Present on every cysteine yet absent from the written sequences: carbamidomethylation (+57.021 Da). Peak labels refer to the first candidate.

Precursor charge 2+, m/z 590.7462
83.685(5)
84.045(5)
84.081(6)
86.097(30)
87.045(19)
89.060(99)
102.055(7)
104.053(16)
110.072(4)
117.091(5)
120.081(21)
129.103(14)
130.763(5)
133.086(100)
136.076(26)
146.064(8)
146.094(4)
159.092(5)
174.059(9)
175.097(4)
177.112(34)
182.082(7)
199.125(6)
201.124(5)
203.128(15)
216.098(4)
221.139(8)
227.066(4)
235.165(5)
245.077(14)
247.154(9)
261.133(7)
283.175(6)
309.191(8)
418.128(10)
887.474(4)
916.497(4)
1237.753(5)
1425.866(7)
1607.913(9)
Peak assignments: {"84.045": "imm E-H2O", "86.097": "imm L/I", "102.055": "imm E", "104.053": "imm M", "146.064": "a1", "174.059": "b1", "418.128": "b3"}
Possible identities:
* [Acetyl]-MEDLGENTMV, uncertain

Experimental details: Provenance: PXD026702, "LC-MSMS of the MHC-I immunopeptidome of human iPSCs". The origin of the sample is Homo sapiens. The peptides were analyzed without enzymatic digestion. Measured on Q Exactive HF.